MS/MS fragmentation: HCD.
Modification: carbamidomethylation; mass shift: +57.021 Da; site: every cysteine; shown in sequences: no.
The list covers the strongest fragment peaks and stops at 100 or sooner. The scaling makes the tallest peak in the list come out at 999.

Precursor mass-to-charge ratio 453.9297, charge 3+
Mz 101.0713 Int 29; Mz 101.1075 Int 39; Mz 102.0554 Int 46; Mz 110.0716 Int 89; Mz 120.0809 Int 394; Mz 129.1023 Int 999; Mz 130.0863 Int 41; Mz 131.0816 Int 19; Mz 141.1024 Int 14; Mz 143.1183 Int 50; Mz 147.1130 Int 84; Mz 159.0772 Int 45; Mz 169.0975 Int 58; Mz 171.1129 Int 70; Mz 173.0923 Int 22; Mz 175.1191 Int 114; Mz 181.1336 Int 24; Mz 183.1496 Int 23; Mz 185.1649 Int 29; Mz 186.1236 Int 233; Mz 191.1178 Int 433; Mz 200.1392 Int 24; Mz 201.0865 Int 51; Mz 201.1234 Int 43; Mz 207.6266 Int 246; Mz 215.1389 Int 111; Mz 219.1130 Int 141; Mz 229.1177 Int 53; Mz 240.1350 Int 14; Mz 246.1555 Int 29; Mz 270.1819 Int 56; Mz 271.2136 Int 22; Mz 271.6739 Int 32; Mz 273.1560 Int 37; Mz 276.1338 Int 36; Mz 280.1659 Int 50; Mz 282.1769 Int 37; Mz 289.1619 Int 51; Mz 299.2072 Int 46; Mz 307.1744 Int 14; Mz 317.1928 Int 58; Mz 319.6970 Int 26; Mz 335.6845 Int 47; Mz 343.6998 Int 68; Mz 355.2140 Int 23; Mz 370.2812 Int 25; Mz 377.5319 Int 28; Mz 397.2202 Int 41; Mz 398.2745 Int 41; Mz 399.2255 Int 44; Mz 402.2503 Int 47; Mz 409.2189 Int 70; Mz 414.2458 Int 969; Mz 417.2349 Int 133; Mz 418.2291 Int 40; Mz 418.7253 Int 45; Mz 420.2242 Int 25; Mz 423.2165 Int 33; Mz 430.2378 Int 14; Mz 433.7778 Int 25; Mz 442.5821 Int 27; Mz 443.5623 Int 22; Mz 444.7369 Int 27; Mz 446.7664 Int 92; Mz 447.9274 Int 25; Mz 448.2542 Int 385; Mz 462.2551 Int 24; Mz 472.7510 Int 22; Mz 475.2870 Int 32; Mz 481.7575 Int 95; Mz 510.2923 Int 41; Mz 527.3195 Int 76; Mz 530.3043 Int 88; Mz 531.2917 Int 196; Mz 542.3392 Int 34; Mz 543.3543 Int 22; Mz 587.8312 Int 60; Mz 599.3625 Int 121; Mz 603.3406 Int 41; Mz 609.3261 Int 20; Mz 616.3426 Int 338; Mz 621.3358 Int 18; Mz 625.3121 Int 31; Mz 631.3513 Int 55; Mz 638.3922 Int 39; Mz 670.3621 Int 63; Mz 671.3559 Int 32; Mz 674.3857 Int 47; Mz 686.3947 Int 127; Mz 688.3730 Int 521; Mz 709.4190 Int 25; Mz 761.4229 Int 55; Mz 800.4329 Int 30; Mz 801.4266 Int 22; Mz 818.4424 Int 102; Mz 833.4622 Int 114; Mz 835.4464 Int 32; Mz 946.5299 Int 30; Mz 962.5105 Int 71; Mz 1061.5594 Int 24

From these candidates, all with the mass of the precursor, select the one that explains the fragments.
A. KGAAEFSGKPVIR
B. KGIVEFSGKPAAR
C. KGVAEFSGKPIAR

Answer B: KGIVEFSGKPAAR.

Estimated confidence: 99%
Assigned peaks: 101.1075 a1; 102.0554 imm E; 120.0809 imm F; 141.1024 b3-18(2+); 143.1183 int(GI-28); 169.0975 b2-17; 171.1129 int(GI); 175.1191 y1; 186.1236 b2; 201.1234 int(VE-28); 207.6266 y4(2+); 229.1177 int(VE); 240.1350 int(PAA); 246.1555 y2; 270.1819 int(GIV); 271.2136 a3; 271.6739 y5(2+); 273.1560 int(SGK); 282.1769 b3-17; 299.2072 b3; 317.1928 y3; 343.6998 y7(2+); 370.2812 a4; 397.2202 y4-17; 398.2745 b4; 399.2255 int(GIVE); 414.2458 y4; 417.2349 y8(2+); 420.2242 int(FSGK); 447.9274 precursor-18(3+); 448.2542 precursor-17(3+); 472.7510 y9-18(2+); 481.7575 y9(2+); 510.2923 b5-17; 527.3195 b5; 531.2917 y10(2+); 542.3392 y5; 587.8312 y11(2+); 599.3625 y6; 616.3426 y12(2+); 674.3857 b6; 686.3947 y7; 761.4229 b7; 800.4329 b8-18; 818.4424 b8; 833.4622 y8; 946.5299 b9; 962.5105 y9